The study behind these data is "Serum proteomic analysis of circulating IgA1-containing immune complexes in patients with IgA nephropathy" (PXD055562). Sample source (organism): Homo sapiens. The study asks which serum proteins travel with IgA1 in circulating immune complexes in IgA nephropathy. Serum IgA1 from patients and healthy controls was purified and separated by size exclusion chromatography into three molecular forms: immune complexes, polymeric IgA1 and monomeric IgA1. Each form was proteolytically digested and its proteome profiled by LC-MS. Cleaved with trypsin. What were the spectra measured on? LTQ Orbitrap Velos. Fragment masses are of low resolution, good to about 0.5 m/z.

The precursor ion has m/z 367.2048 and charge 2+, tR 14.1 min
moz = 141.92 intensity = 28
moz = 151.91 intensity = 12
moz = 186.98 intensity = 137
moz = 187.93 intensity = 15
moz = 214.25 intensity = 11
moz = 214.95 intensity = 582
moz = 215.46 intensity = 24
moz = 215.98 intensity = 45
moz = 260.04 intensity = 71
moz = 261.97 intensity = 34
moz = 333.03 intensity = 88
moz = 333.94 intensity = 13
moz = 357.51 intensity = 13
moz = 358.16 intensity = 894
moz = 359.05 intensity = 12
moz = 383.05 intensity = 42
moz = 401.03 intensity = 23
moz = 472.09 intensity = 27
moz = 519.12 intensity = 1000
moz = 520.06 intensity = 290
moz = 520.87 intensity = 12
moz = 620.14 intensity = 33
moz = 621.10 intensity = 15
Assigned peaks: nothing assigned
Putative peptide: no peptide assigned
Neutral mass: 732.395 Da